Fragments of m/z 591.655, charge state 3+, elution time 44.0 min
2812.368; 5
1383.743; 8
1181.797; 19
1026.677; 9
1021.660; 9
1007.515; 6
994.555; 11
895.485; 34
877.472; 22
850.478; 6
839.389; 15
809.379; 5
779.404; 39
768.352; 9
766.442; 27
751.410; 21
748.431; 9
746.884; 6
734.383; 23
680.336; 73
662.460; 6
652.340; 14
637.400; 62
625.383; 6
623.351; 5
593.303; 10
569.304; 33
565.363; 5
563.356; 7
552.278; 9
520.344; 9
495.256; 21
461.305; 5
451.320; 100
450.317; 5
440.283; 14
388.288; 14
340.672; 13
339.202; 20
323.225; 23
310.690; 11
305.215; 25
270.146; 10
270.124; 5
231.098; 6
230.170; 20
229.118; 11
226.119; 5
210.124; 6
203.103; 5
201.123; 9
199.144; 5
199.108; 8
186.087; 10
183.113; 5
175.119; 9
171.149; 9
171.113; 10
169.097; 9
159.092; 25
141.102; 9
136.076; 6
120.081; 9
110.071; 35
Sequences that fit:
1. [TMTpro]-SCGQVVEEWK[TMTpro] | 99%
Modified residues: a TMTpro tag on the N-terminus and a TMTpro tag on K10
Molecular formula: C66[13C]14H127N15[15N]4O23S
Bonds covered: 8 of 9
Measured neutral mass: 1771.943 Da
Order not fixed by the main ion series: S1-C2
Annotation: 159.092 = imm(W), 171.149 = VV-CO internal, 186.087 = GQ internal, 199.144 = VV internal, 201.123 = VE-CO internal, 229.118 = VE internal, 305.215 = tag ion, 310.690 = y2-NH3²⁺, 451.320 = y1, 495.256 = b2, 552.278 = b3, 637.400 = y2, 652.340 = a4, 680.336 = b4, 748.431 = y3-H2O, 751.410 = a5, 766.442 = y3, 779.404 = b5, 877.472 = y4-H2O, 895.485 = y4, 994.555 = y5, 1007.515 = b7

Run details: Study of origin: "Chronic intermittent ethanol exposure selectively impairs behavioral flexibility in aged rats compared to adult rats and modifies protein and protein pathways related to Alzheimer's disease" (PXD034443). Sample: Rattus norvegicus. Experimental condition: material: hippocampus; time: young adult (8 weeks old at start); tmt mix: ethanol gavage and water gavage rats; fraction: 23. The proteins were cleaved with trypsin. Which instrument? Q Exactive HF.